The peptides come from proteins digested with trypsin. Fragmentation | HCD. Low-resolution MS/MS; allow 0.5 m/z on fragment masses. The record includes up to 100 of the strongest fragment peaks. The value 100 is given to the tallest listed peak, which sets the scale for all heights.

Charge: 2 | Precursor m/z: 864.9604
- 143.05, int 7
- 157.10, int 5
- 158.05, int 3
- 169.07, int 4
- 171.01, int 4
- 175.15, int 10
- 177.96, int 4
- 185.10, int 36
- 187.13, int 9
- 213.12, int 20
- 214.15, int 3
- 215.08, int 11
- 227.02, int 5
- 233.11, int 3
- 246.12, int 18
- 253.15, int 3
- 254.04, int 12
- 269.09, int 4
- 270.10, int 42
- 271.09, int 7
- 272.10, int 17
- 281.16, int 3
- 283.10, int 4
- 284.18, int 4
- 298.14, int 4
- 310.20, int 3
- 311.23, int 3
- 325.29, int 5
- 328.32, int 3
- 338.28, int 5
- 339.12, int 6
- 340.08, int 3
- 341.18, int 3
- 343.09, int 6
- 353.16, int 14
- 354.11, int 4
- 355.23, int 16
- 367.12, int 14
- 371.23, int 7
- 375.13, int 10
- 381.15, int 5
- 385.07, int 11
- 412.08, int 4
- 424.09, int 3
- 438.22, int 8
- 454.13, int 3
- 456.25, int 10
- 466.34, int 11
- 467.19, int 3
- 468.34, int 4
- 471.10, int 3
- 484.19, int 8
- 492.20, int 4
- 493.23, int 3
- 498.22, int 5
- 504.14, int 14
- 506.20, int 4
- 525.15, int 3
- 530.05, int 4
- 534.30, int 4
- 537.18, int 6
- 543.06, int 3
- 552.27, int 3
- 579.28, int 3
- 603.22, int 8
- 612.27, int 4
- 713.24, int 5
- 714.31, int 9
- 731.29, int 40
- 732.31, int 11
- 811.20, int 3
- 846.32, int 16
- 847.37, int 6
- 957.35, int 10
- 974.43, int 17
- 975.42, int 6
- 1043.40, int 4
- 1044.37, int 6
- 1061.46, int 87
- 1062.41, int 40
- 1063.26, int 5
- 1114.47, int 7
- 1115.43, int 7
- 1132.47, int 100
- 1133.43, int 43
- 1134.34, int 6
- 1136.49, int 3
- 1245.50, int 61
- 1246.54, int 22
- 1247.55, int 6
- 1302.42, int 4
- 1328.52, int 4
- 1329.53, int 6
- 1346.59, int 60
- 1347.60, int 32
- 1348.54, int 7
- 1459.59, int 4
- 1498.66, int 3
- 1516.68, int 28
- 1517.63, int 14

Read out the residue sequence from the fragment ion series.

For precursor m/z 864.9604 and charge 2+: neutral mass 1727.906 Da.

y ladder, read from the C-terminal end, beginning with water plus a proton (19.018):
y1 175.15: +156.13 = R
y2 246.12: +70.97 = A
y3 375.13: +129.01 = E
y4 504.14: +129.01 = E
y5 603.22: +99.08 = V
y6 731.29: +128.07 = K/Q
y7 846.32: +115.03 = D
y8 974.43: +128.11 = K/Q
y9 1061.46: +87.03 = S
y10 1132.47: +71.01 = A
y11 1245.50: +113.03 = L/I
y12 1346.59: +101.09 = T
y13 1459.59: +113.00 = L/I
y14 1516.68: +57.09 = G
Subtracting the last y ion from MH+: 212.23 = possibly D + P, or L/I + V (order not shown)

b-ion series, N-terminus onward, starting at 1.007 (a proton):
b2 213.12: +212.11 = possibly D + P, or L/I + V (order not shown)
b3 270.10: +56.98 = G
b5 484.19: +214.09 = possibly D + V, or L/I + T (order not shown)

Together the steps give [212.11]GLTLAS(K/Q)D(K/Q)VEEAR, with each open stretch written as its mass. Leu and Ile weigh the same, so both are written L.

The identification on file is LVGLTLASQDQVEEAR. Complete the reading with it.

212.11 = LV (calculated 212.152)
Total: 1727.905 Da calculated, 1727.906 Da from the precursor.

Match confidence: secure, 99%
Fragment assignments: 1132.47 is y_10, 1061.46 is y_9, 1245.50 is y_11, 1346.59 is y_12, 1133.43 is y_10 isotope, 270.10 is b_3, 1062.41 is y_9 isotope, 731.29 is y_6, 185.10 is a_2, 1347.60 is y_12 isotope, 1516.68 is y_14, 1246.54 is y_11 isotope, 213.12 is b_2, 246.12 is y_2, 974.43 is y_8, 846.32 is y_7, 355.23 is a_4, 1517.63 is y_14 isotope, 504.14 is y_4, 466.34 is b_5-H2O, 732.31 is y_6 isotope, 175.15 is y_1, 957.35 is y_8-NH3, 375.13 is y_3, 456.25 is a_5, 714.31 is y_6-NH3, 484.19 is b_5, 603.22 is y_5, 1115.43 is y_10-NH3, 1114.47 is y_10-H2O, 1044.37 is y_9-NH3, 1329.53 is y_12-NH3, 975.42 is y_8 isotope, 847.37 is y_7 isotope, 157.10 is y_1-H2O, 713.24 is y_6-H2O, 1043.40 is y_9-H2O, 1459.59 is y_13, 1328.52 is y_12-H2O, 579.28 is b_6-H2O, 1498.66 is y_14-H2O